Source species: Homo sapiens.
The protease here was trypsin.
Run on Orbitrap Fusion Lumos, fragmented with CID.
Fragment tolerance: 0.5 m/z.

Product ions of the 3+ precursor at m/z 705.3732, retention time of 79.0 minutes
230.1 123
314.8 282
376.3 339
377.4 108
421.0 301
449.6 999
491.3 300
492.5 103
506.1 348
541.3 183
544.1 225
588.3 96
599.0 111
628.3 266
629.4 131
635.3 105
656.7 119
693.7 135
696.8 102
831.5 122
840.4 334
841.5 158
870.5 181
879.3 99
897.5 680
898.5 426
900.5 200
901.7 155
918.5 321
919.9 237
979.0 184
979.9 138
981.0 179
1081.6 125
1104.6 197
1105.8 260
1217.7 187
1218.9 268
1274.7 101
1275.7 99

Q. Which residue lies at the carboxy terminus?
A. K (lysine).

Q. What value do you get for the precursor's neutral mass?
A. Evaluating 3 × (m/z − 1.00728) gives 2113.098 Da.

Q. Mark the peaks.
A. y1 = 376.3 | y2 = 491.3 | y3 = 628.3 | y3++ = 314.8 | y5 = 840.4 | y5++ = 421.0 | y6 = 897.5 | y6++ = 449.6 | y7++ = 506.1 | y8++ = 599.0 | b4 = 588.3 | b6 = 831.5 | b7 = 918.5 | b8 = 1104.6 | b9 = 1217.7 | b10 = 1274.7 | b7-H2O = 900.5 | y1 M+1 = 377.4 | y2 M+1 = 492.5 | y3 M+1 = 629.4 | y5 M+1 = 841.5 | y6 M+1 = 898.5 | b10 M+1 = 1275.7

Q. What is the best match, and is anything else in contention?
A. [TMT6plex]-SLGTWGSWIGPDHDK[TMT6plex] - secure

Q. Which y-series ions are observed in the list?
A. y1, y2, y3, y5, y6, y7 and y8.

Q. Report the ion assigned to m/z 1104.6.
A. m/z: 1104.6 | Ion: b8 | Description: the first 8 residues (SLGTWGSW), charge 1+